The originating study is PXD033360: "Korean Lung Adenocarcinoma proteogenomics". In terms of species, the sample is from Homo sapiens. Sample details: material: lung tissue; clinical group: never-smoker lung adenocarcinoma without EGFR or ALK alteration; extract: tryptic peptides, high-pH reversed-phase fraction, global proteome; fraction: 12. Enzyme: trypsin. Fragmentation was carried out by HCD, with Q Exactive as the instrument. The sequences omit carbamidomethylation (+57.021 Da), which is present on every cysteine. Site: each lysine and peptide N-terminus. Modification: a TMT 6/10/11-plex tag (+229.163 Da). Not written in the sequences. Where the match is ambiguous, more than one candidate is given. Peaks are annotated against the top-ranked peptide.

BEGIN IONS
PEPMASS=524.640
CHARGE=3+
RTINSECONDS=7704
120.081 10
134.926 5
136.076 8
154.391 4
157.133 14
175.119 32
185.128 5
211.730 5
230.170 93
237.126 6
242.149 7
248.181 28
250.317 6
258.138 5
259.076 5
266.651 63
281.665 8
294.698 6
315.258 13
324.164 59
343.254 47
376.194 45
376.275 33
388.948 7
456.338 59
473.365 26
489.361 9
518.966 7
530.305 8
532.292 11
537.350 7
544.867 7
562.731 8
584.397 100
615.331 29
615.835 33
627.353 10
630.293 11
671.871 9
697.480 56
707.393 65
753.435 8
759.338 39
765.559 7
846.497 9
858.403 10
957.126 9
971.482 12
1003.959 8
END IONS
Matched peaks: 175.119 = y1, 376.194 = y4, 532.292 = y5, 266.651 = y5^2+, 324.164 = y6^2+, 615.331 = y11^2+, 343.254 = b1, 456.338 = b2, 584.397 = b3, 697.480 = b4, 258.138 = y5-NH3^2+, 630.293 = y6-NH3, 759.338 = y7-NH3, 858.403 = y8-NH3, 971.482 = y9-NH3, 315.258 = a1, 518.966 = p-NH3^3+, 242.149 = internal LQ, 230.170 = tag ion, 615.835 = y11^2+ isotope
Leading candidate: LLQLVEDRGSGR
Confidence: confident
Modified residues: only the fixed ones
Calculated monoisotopic mass: 1570.8994 Da
Bonds covered: 8 of 11
Protein's organism: Homo sapiens
Precursor neutral mass: 1570.898 Da
Order taken from the database: V5-E6, G9-G11